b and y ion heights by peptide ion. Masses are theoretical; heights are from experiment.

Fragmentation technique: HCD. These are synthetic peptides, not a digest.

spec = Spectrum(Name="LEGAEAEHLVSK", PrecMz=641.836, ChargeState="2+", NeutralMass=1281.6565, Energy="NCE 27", msms=[(520.772, 9999, "y10++"), (1040.537, 7699, "y10"), (243.134, 6498, "b2"), (585.293, 5000, "y11++"), (234.145, 4199, "y2"), (783.436, 3000, "y7"), (912.479, 2900, "y8"), (300.155, 2400, "b3"), (1049.526, 1899, "b10"), (583.356, 1700, "y5"), (333.213, 1500, "y3"), (712.399, 1500, "y6"), (371.193, 1300, "b4"), (446.297, 1000, "y4"), (950.458, 1000, "b9"), (147.113, 800, "y1"), (500.235, 800, "b5"), (1169.580, 800, "y11"), (983.516, 700, "y9"), (837.374, 600, "b8"), (492.261, 500, "y9++"), (1136.558, 400, "b11"), (456.743, 300, "y8++"), (571.272, 300, "b6"), (700.315, 300, "b7"), (475.733, 100, "b9++")])

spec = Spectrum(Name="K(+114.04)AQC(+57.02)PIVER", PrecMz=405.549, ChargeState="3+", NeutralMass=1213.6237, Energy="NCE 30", msms=[(403.230, 9999, "y3"), (613.367, 6298, "y5"), (175.119, 4599, "y1"), (442.241, 3300, "b3"), (602.271, 3200, "b4"), (314.182, 2900, "b2"), (516.314, 2600, "y4"), (304.162, 1400, "y2"), (307.187, 1300, "y5++"), (773.397, 800, "y6"), (221.624, 500, "b3++"), (301.639, 300, "b4++")])

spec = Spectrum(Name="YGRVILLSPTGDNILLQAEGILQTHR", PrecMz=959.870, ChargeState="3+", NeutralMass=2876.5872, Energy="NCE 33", msms=[(1024.553, 9999, "y9"), (1152.612, 8500, "y10"), (824.474, 8398, "y7"), (815.514, 7597, "b7"), (902.546, 7201, "b8"), (1265.696, 7099, "y11"), (953.516, 5800, "y8"), (654.368, 4799, "y5"), (750.414, 4699, "b14++"), (1386.738, 4299, "b13"), (1378.780, 3701, "y12"), (693.872, 3100, "b13++"), (175.119, 2600, "y1"), (702.430, 2500, "b6"), (1272.695, 2400, "b12"), (589.346, 2099, "b5"), (413.226, 1899, "y3"), (541.284, 1899, "y4"), (1499.822, 1500, "b14"), (312.178, 1300, "y2"), (767.452, 1200, "y6"), (1612.906, 1200, "b15"), (1100.646, 900, "b10"), (806.956, 700, "b15++"), (636.851, 600, "b12++"), (1157.668, 600, "b11"), (512.780, 500, "y9++"), (377.193, 400, "b3"), (476.262, 400, "b4"), (988.532, 400, "y18++"), (1088.590, 400, "y20++"), (207.116, 300, "y3++")])

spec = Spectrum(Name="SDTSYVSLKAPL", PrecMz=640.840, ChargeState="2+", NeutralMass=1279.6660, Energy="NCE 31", msms=[(229.155, 9999, "y2"), (428.287, 3100, "y4"), (628.403, 3000, "y6"), (203.066, 2800, "b2"), (1052.526, 2600, "b10"), (300.192, 2199, "y3"), (304.114, 1999, "b3"), (727.471, 1600, "y7"), (554.209, 1000, "b5"), (541.371, 800, "y5"), (653.278, 700, "b6"), (890.535, 700, "y8")])

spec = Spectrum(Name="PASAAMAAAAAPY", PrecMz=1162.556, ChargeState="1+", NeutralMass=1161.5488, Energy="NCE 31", msms=[(742.355, 9999, "b9"), (398.203, 8700, "b5"), (671.318, 8500, "b8"), (600.281, 8100, "b7"), (529.244, 6201, "b6"), (813.392, 4399, "b10"), (327.166, 3798, "b4"), (256.129, 3100, "b3"), (279.134, 1999, "y2"), (169.097, 1400, "b2"), (884.429, 1100, "b11")])